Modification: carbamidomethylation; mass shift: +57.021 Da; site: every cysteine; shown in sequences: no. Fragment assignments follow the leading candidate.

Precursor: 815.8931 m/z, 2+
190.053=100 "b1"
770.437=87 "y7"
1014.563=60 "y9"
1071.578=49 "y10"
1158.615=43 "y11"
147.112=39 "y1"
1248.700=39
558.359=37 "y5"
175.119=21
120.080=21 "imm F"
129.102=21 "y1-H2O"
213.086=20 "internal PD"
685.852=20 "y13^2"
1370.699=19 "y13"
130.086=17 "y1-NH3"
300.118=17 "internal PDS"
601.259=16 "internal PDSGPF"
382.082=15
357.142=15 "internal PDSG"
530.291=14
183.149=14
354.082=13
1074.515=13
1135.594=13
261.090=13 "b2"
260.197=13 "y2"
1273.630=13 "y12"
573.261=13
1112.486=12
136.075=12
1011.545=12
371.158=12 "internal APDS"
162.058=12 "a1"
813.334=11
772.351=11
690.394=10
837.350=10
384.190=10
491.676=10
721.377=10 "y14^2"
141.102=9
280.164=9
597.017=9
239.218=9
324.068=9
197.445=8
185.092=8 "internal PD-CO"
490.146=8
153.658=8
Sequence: (+42.01)-M(+15.99)APDSGPFPDGQLLK
Chance of being right: 0.99
PTMs: acetylation on the N-terminus and oxidation on M1; Molecular formula: C72H111N17O24S; Precursor error: +0.5 ppm; Matched intensity: 67%

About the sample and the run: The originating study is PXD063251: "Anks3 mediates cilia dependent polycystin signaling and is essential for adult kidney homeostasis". Sample from Mus musculus. Recorded for this sample: strain: Pkd1 flox/flox; Pax8rtTA; TetOCre; material: primary kidney cell culture; extract: anti-Anks3 immunoprecipitate, 75 kDa gel band. The peptides come from proteins digested with trypsin. These spectra were measured on Q Exactive Plus.